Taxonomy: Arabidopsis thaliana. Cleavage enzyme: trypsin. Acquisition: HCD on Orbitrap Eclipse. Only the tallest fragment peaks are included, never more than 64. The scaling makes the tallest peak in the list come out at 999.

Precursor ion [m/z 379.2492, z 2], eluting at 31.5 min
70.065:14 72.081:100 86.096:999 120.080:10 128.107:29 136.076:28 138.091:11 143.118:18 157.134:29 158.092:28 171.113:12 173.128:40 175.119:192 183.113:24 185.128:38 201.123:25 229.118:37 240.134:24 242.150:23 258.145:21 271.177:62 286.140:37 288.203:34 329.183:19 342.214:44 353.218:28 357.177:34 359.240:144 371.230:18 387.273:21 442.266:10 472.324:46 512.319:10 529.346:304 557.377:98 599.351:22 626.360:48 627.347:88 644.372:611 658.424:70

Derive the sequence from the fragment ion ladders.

The uncharged mass of the precursor at m/z 379.2492 (2+) is 756.484 Da.

y series read C-terminus first; origin at water plus a proton (19.018):
y1 175.119: +156.101 = R
y2 288.203: +113.084 = L/I
y3 387.273: +99.070 = V
y5 557.377: +170.104 = a mass that would fit A + V, or G + L/I
y6 658.424: +101.047 = T
How far from the last y ion to MH+? 99.07 = V

Reading the b ions from the N-terminus, with a proton (1.007) as the start:
b2 201.123: +200.116 = a mass that would fit L/I + S, or T + V
b3 258.145: +57.022 = G
b4 371.230: +113.085 = L/I
Going from the last b ion to the whole peptide (MH+ minus water): 368.25 = a stretch that the mass alone does not identify

Match: VTGLVLR, calculated mass 756.486 Da. These steps cannot tell L from I.

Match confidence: 99%
Annotated peaks: imm. V 72.081, imm. L/I 86.096, int(GL-28) 143.118, y(1)-17 158.092, int(GL) 171.113, a(2) 173.128, y(1) 175.119, b(2)-18 183.113, b(2) 201.123, b(3)-18 240.134, b(3) 258.145, y(2)-17 271.177, y(2) 288.203, b(4)-18 353.218, b(4) 371.230, y(3) 387.273, y(5) 557.377, y(6) 658.424